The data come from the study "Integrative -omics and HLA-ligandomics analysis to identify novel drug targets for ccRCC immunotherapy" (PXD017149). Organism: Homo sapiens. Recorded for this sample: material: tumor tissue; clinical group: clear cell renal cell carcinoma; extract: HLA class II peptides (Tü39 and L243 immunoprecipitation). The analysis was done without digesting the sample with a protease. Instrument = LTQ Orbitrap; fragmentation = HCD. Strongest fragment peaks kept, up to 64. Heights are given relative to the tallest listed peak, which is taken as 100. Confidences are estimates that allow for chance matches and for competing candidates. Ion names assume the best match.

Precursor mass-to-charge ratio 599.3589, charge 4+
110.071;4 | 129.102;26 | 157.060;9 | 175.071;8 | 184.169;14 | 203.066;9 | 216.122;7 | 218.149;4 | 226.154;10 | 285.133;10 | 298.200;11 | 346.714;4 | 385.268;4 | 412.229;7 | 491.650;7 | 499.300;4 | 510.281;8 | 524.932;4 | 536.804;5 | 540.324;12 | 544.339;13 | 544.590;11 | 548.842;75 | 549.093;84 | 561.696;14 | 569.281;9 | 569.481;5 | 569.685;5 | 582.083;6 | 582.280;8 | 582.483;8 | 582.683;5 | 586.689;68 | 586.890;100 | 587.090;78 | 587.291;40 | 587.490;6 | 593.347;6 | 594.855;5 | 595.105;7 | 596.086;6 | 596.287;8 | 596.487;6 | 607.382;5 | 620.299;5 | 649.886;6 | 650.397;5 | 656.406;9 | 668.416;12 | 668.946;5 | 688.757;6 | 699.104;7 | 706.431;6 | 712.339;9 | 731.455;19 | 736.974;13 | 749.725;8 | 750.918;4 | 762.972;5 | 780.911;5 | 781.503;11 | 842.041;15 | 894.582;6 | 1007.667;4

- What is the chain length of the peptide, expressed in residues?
  21 residues in total.

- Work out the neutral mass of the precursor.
  Taking the proton mass 1.00728 off the m/z and then multiplying by 4 gives 2393.406 Da.

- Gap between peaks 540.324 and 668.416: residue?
  It works out to 128.092, which fits lysine (K) (residue mass 128.095).

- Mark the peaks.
  y2 +AK	218.149
y4 +GH	412.229
y5 +K	540.324
y6 +K	668.416
y7 +I	781.503
y8 +I	894.582
y9 +I	1007.667
y13^2	736.974
y13^3	491.650
y15^2 +PL	842.041
y15^3	561.696
y16^3 +H	607.382
y17^3 +F	656.406
y18^3 +K	699.104
y19^3 +P	731.455
y19^4	548.842
b2 +SD	203.066
b6	712.339
b13^2	750.918
y1-H2O	129.102
a2	175.071
parent-H2O^4	594.855
parent-NH3^4	595.105
internal PKFH	510.281
imm H	110.071
y19^4 13C	549.093

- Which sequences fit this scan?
  SDPKFHPLHSKIIIIKKGHAK
Confidence: 99%